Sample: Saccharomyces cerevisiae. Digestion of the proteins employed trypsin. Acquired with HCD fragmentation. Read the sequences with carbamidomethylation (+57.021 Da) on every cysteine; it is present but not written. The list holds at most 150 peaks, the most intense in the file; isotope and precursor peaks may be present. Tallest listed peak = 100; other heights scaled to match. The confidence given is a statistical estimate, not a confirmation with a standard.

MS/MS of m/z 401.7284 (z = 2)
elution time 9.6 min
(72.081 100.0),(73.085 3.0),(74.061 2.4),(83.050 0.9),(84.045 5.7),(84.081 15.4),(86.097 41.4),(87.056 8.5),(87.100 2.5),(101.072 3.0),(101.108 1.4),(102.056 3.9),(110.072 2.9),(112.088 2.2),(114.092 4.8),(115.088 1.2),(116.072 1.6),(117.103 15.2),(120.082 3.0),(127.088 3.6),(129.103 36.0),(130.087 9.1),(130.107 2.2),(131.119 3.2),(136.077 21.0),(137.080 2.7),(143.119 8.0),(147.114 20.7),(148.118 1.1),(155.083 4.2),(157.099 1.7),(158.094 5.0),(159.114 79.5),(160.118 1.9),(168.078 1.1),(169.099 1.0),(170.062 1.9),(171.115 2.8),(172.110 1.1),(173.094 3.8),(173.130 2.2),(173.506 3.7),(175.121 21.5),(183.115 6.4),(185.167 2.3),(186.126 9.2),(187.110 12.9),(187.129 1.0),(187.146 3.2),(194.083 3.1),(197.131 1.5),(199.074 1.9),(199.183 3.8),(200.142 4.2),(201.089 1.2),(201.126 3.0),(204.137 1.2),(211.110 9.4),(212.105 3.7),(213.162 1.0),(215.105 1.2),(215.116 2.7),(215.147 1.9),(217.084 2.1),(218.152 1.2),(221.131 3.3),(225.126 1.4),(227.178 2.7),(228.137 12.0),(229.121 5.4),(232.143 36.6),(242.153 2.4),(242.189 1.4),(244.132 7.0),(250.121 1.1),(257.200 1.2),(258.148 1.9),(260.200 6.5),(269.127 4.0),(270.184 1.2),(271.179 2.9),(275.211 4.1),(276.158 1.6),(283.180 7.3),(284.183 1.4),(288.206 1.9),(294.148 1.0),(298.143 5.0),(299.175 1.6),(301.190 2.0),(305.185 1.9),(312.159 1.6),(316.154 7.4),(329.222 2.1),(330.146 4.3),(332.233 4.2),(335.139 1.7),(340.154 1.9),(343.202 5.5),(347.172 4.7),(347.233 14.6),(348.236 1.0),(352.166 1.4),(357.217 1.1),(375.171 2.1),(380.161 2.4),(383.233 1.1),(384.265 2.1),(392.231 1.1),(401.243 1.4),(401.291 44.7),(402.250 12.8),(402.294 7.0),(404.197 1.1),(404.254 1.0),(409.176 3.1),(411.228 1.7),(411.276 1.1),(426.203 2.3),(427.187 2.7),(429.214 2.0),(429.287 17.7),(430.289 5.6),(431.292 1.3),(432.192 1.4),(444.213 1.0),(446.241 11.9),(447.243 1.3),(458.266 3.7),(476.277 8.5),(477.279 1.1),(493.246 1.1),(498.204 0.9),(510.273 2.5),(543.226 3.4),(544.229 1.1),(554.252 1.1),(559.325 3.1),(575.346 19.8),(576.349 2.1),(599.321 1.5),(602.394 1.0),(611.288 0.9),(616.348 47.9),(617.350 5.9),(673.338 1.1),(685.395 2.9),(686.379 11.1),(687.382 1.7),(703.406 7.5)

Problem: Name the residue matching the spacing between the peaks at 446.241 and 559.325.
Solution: For a gap of 113.084, the match is leucine or isoleucine (L/I), with residue mass 113.084.

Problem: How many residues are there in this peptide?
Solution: A total of 8 residues.

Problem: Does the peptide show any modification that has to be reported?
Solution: Nope.

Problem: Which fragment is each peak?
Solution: 175.12 = y1, 232.14 = y2, 347.17 = y3, 446.24 = y4, 559.33 = y5, 616.35 = y6, 187.11 = b2, 244.13 = b3, 357.22 = b4, 158.09 = y1-NH3, 215.12 = y2-NH3, 330.15 = y3-NH3, 429.21 = y4-NH3, 599.32 = y6-NH3, 169.10 = b2-H2O, 159.11 = a2, 329.22 = a4, 129.10 = internal VG-CO, 143.12 = internal GI-CO, 157.10 = internal VG, 171.12 = internal GI, 185.17 = internal IV-CO, 213.16 = internal IV, 215.11 = internal VD, 270.18 = internal VGI, 72.08 = imm. V, 86.10 = imm. L/I, 112.09 = imm. R-NH3, 73.09 = imm. V iso1, 87.10 = imm. L/I iso1, 130.11 = internal VG-CO iso1, 160.12 = a2 iso1, 447.24 = y4 iso1, 617.35 = y6 iso1

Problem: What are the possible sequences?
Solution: SVGIVDGR
How sure: high, 99%
Alternatives: n/a

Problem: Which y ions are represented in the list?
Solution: y1, y2, y3, y4, y5 and y6.

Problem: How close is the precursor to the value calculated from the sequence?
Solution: Calc. m/z 401.7245, error +9.7 ppm.